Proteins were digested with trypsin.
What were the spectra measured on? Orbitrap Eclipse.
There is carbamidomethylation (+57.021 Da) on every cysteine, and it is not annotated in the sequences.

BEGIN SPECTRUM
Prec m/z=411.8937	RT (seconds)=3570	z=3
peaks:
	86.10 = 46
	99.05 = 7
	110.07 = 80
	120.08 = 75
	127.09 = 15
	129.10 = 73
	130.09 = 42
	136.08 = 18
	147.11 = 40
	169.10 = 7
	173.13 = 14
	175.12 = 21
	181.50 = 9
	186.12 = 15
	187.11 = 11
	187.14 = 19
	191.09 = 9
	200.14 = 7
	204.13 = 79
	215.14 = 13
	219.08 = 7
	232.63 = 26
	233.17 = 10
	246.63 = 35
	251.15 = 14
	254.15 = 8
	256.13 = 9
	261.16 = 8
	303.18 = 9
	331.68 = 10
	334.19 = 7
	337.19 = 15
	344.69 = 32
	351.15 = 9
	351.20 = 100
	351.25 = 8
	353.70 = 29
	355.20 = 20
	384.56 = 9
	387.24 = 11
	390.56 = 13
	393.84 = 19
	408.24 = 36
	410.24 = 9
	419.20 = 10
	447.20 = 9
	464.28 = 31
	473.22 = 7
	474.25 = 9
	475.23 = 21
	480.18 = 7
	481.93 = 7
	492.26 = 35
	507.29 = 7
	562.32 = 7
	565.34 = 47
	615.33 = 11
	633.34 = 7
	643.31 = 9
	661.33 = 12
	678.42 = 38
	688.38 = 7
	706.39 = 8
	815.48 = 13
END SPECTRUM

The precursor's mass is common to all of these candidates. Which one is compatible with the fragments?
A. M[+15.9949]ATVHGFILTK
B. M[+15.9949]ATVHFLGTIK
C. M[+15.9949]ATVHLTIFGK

Result: C, M[+15.9949]ATVHLTIFGK. Matched b and y ions per candidate: 6 for A, 6 for B and 8 for C.

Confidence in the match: 0.99
Ion assignments:
m/z 351.20: y3
m/z 110.07: immonium H
m/z 204.13: y2
m/z 120.08: immonium F
m/z 129.10: y1-H2O
m/z 565.34: y5
m/z 86.10: immonium L/I
m/z 130.09: y1-NH3
m/z 147.11: y1
m/z 678.42: y6
m/z 408.24: y7++
m/z 492.26: b5-CH4SO
m/z 355.20: b4-CH4SO
m/z 187.14: int. LT-CO
m/z 186.12: y2-H2O
m/z 251.15: int. HL
m/z 215.14: int. LT
m/z 390.56: p-CH4SO+++
m/z 815.48: y7
m/z 187.11: y2-NH3
m/z 191.09: a2
m/z 256.13: b3-CH4SO
m/z 706.39: b7-CH4SO
m/z 219.08: b2